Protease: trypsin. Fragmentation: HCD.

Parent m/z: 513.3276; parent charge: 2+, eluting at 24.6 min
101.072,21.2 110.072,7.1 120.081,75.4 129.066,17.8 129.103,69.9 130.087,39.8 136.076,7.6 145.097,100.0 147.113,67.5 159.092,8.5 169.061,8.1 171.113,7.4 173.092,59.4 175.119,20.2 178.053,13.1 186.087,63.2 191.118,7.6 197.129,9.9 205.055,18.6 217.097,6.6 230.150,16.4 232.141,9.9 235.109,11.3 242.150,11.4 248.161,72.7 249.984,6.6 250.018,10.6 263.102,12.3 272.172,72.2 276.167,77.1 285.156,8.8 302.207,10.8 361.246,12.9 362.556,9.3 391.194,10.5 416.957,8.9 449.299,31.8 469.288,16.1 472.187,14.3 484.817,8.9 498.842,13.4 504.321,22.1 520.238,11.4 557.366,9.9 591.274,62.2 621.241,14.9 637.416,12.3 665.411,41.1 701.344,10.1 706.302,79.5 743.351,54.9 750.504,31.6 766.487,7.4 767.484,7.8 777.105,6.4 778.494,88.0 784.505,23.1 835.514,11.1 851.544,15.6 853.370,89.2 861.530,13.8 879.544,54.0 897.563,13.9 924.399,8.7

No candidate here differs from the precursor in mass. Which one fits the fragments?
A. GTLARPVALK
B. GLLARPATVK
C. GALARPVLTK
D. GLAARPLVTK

C

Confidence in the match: 0.99
Fragment matches: 101.072: a2; 129.066: b2; 129.103: y1-H2O; 130.087: y1-NH3; 147.113: y1; 230.150: y2-H2O; 242.150: b3; 248.161: y2; 361.246: y3; 449.299: y8²⁺; 469.288: b5; 484.817: y9²⁺; 504.321: precursor-H2O²⁺; 557.366: y5; 637.416: a7; 665.411: b7; 750.504: a8; 767.484: y7-NH3; 778.494: b8; 784.505: y7; 851.544: a9; 861.530: b9-H2O; 879.544: b9